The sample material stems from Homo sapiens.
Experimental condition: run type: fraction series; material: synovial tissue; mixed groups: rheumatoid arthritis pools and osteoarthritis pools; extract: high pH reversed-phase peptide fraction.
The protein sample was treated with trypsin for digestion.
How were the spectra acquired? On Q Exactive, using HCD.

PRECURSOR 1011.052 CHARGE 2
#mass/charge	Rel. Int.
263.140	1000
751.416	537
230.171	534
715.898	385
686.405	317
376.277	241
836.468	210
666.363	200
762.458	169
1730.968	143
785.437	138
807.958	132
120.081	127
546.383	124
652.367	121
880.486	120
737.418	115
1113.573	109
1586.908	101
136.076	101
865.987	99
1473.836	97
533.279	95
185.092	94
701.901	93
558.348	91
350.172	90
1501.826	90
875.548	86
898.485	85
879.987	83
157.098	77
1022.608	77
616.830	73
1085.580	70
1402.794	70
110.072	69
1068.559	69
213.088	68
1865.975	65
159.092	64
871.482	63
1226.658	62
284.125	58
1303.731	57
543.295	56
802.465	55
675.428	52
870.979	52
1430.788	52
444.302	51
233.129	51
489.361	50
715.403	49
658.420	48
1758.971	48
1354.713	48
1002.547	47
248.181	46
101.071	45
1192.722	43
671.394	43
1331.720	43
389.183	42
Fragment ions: y2 = 263.140 | b12++ = 751.416 | whole tag = 230.171 | b11++ = 715.898 | b14++ = 836.468 | b10++ = 666.363 | a15 = 1730.968 | b5-NH3 = 785.437 | b13++ = 807.958 | imm. F = 120.081 | b15++ M+1 = 880.486 | a12 = 1473.836 | b3 = 533.279 | internal-SP = 185.092 | y3 = 350.172 | b12 = 1501.826 | b15++ = 879.987 | internal-SP-CO = 157.098 | b9++ = 616.830 | b8 = 1085.580 | a11 = 1402.794 | b8-NH3 = 1068.559 | b15-H2O++ M+1 = 871.482 | internal-PGE = 284.125 | a10 = 1303.731 | b8++ = 543.295 | b5 = 802.465 | b15-H2O++ = 870.979 | b11 = 1430.788 | b15 = 1758.971 | precursor-NH3++ = 1002.547 | b10 = 1331.720 | y4-H2O = 389.183
Suggested sequence: (+229.16)-SSELRPGEFVVAIGSPF [99%]
PTMs: a TMT 6/10/11-plex tag on the N-terminus
Formula: C90[13C]4H146N21[15N]O27
Bonds covered: 10 of 16
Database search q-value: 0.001
Stretches of unproven order: S1-E3, L4-R5, P6-E8, P16-F17